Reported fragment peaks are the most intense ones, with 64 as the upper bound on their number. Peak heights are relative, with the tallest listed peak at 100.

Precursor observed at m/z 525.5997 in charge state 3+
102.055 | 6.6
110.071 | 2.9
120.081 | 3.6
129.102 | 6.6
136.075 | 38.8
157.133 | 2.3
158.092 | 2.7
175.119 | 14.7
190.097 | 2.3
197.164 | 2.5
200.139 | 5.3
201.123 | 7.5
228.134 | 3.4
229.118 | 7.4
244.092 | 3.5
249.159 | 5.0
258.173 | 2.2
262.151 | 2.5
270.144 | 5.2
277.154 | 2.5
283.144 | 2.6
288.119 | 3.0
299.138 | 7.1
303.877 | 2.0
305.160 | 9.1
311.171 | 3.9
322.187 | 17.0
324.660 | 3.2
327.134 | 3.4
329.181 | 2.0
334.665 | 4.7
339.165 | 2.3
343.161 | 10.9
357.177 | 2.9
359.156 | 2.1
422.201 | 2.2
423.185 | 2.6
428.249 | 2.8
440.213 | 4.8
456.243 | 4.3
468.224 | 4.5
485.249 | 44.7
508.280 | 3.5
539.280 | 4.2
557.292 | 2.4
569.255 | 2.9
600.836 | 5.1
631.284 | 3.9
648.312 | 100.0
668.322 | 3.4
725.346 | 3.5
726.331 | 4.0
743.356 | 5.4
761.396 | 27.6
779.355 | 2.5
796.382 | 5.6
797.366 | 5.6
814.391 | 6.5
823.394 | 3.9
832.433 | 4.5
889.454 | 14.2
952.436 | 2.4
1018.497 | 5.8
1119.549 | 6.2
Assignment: VENLTEGAIYYFR (confidence 99%)
Mods: none | Formula: C73H107N17O22 | Calculated mass: 1573.7777 Da | Bonds covered: 11 of 12 | Protein's organism: Homo sapiens | Stretches of unproven order: V1-E2
Annotated peaks:
| m/z | ion |
|---|---|
| 648.312 | y4+ |
| 485.249 | y3+ |
| 136.075 | immonium Y |
| 761.396 | y5+ |
| 322.187 | y2+ |
| 175.119 | y1+ |
| 889.454 | y7+ |
| 343.161 | b3+ |
| 305.160 | y2-NH3+ |
| 201.123 | a2+ |
| 229.118 | b2+ |
| 299.138 | YY-CO internal |
| 102.055 | immonium E |
| 814.391 | b8+ |
| 1119.549 | y9+ |
| 1018.497 | y8+ |
| 796.382 | b8-H2O+ |
| 797.366 | b8-NH3+ |
| 743.356 | b7+ |
| 200.139 | NL-CO internal |
| 249.159 | IY-CO internal |
| 832.433 | y6+ |
| 468.224 | y3-NH3+ |
| 456.243 | b4+ |
| 539.280 | b5-H2O+ |
| 726.331 | b7-NH3+ |
| 311.171 | NLT-H2O internal |
| 631.284 | y4-NH3+ |
| 120.081 | immonium F |
| 725.346 | b7-H2O+ |
| 244.092 | EN internal |
| 228.134 | NL internal |
| 668.322 | b6-H2O+ |
| 327.134 | YY internal |
| 324.660 | y4++ |
| 288.119 | TEG internal |
| 357.177 | ENL internal |
| 428.249 | a4+ |
| 158.092 | y1-NH3+ |
| 277.154 | IY internal |
| 557.292 | b5+ |
| 339.165 | ENL-H2O internal |
| 359.156 | TEGA internal |
| 329.181 | NLT internal |

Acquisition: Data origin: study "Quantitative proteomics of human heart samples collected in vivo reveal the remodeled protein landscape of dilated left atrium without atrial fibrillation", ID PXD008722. The sample comes from Homo sapiens. Conditions of this sample: material: right atrium biopsy; clinical group: mitral valve regurgitation; fraction: 11. Protease: trypsin. Run on Q Exactive, fragmented with HCD.